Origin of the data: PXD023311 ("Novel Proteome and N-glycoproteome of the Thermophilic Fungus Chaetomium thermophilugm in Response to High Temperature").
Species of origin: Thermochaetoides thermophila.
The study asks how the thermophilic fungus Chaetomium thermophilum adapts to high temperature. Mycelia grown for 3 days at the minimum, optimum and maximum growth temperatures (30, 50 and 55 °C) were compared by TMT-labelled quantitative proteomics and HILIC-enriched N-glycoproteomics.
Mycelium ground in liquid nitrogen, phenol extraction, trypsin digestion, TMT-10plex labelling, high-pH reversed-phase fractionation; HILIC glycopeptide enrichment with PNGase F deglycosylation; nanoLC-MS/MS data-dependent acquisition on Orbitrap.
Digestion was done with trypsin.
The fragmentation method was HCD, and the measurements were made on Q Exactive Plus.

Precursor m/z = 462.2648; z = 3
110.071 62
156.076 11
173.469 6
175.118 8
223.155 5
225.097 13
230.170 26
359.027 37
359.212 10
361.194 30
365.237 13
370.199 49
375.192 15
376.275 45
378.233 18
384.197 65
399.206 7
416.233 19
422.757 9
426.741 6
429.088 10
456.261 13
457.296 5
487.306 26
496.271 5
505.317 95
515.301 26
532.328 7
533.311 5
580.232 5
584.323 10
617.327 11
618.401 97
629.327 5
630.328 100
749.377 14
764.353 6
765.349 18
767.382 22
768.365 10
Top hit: [TMT6plex]-EGVN[Deamidated]HLEK[TMT6plex]
ID confidence: 0.99
PTMs: a TMT 6/10/11-plex tag on the N-terminus, deamidation on N4 and a TMT 6/10/11-plex tag on K8; Formula: C55[13C]8H103N13[15N]2O19; Theoretical neutral mass: 1383.7764 Da; Mass error: -2.7 ppm; Matched intensity: 70%; Observed mass: 1383.773 Da; Order taken from the database: none
Annotated peaks:
- 376.275: y1
- 505.317: y2
- 618.401: y3
- 378.233: y4²⁺
- 359.212: b1
- 416.233: b2
- 515.301: b3
- 630.328: b4
- 767.382: b5
- 384.197: b5²⁺
- 426.741: y5-H2O²⁺
- 749.377: b5-H2O
- 375.192: b5-H2O²⁺
- 487.306: a3
- 456.261: p-H2O³⁺
- 110.071: immonium H
- 230.170: intact tag